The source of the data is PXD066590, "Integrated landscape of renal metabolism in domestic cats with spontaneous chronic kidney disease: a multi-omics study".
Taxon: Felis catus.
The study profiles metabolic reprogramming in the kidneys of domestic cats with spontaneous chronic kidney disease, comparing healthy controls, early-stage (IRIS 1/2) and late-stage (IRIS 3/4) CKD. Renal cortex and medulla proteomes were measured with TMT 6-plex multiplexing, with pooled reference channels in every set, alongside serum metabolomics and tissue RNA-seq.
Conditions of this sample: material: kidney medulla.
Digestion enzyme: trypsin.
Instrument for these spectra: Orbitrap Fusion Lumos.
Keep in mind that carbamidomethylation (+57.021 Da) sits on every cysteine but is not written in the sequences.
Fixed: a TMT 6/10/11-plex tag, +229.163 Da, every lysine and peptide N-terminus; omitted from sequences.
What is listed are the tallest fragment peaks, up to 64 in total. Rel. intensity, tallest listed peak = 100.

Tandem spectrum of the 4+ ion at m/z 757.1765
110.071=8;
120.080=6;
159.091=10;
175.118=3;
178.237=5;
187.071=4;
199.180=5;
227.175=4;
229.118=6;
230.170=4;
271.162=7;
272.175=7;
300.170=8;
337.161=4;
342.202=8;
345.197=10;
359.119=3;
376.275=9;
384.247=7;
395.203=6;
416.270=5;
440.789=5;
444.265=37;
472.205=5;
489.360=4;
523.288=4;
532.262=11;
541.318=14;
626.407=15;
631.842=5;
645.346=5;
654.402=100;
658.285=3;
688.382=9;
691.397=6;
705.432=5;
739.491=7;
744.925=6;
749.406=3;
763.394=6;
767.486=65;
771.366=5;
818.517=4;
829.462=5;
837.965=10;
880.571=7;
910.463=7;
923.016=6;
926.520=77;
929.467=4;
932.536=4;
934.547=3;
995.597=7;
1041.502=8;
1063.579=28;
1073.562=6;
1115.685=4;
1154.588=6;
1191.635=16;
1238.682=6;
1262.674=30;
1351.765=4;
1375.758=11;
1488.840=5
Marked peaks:
m/z 110.07: H immonium
m/z 159.09: W immonium
m/z 175.12: y1+
m/z 187.07: internal DA
m/z 199.18: internal II-CO
m/z 227.18: internal II
m/z 229.12: internal ID
m/z 230.17: intact tag
m/z 272.18: internal LW-CO
m/z 300.17: internal LW
m/z 337.16: internal AQH
m/z 342.20: internal IID
m/z 345.20: b1+
m/z 359.12: internal DADG
m/z 395.20: y3+
m/z 416.27: a2+
m/z 444.27: b2+
m/z 532.26: y4+
m/z 541.32: b3+
m/z 626.41: a4+
m/z 631.84: y11++
m/z 645.35: y5+
m/z 654.40: b4+
m/z 688.38: y12++
m/z 739.49: a5+
m/z 744.93: y13++
m/z 767.49: b5+
m/z 829.46: y7+
m/z 837.97: y14++
m/z 880.57: b6+
m/z 923.02: y16++
m/z 926.52: y8+
m/z 995.60: b7+
m/z 1063.58: y9+
m/z 1073.56: y19++
m/z 1191.64: y10+
m/z 1238.68: b10+
m/z 1262.67: y11+
m/z 1351.77: b11+
m/z 1375.76: y12+
m/z 1488.84: y13+
Proposed peptide: DVPIIIDADGLWLIAQHPALIHGYR
Confidence in the match: 99%
Mods: only the fixed ones; Calculated monoisotopic mass: 3024.6752 Da; Error: +0.6 ppm; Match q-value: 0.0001; Organism: Felis catus; Neutral mass: 3024.677 Da; Order taken from the database: A8-D9, A19-L20, G23-Y24